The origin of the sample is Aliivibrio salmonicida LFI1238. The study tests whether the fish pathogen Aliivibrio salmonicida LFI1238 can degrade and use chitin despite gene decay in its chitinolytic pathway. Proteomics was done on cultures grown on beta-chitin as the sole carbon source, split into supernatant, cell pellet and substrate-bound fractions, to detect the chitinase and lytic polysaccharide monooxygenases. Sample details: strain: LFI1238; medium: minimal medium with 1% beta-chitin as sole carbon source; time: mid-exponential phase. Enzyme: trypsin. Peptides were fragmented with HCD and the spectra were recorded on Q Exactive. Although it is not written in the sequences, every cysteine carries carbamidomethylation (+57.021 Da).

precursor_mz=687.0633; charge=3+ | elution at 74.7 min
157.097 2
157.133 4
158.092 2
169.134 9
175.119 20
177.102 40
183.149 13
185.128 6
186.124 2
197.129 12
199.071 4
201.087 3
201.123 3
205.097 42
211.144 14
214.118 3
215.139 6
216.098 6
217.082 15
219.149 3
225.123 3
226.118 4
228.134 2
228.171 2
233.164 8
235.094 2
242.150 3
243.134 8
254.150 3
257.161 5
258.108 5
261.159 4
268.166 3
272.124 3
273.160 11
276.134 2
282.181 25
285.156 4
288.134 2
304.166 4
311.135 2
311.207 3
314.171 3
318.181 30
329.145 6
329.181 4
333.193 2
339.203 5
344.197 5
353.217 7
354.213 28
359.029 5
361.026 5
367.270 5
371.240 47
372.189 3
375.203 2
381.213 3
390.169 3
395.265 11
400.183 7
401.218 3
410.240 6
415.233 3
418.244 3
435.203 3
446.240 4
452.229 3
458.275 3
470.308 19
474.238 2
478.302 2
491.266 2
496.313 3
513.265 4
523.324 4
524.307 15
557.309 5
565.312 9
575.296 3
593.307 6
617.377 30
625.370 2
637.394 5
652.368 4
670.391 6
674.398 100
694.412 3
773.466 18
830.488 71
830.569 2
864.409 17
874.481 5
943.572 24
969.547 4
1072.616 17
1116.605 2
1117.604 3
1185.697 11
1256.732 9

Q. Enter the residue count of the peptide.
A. 20 residues.

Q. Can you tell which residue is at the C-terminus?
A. Arginine (R)

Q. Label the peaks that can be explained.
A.
175.119 → y1
371.240 → y3
186.124 → y3(2+)
470.308 → y4
617.377 → y5
674.398 → y6
773.466 → y7
830.488 → y8
943.572 → y9
1072.616 → y10
1185.697 → y11
1256.732 → y12
205.097 → b2
318.181 → b3
593.307 → b6
874.481 → b9
1116.605 → b11
158.092 → y1-NH3
257.161 → y2-NH3
354.213 → y3-NH3
575.296 → b6-H2O
969.547 → b10-H2O
177.102 → a2
565.312 → a6
157.097 → internal GV
157.133 → internal LA-CO
169.134 → internal VP-CO
183.149 → internal PL-CO
185.128 → internal LA
197.129 → internal VP
211.144 → internal PL
214.118 → internal GVG
215.139 → internal LE-CO
225.123 → internal LE-H2O
226.118 → internal GAP
233.164 → internal FL-CO
243.134 → internal LE
261.159 → internal FL
276.134 → internal FGA
282.181 → internal APL
304.166 → internal VGF
314.171 → internal ALE
339.203 → internal GAPL
344.197 → internal FVP
353.217 → internal APLA
395.265 → internal PLAL
401.218 → internal GFVP
524.307 → internal PLALE
637.394 → internal PLALEL

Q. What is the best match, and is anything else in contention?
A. GFLFGAPLALELGVGFVPVR
Confidence: confident
Probable second peptide in the scan: GAEAALSALEM(+15.99)INVLSQIES (3+), giving y2 235.094, b3 258.108, b4 329.145, b5 400.183, b6 513.265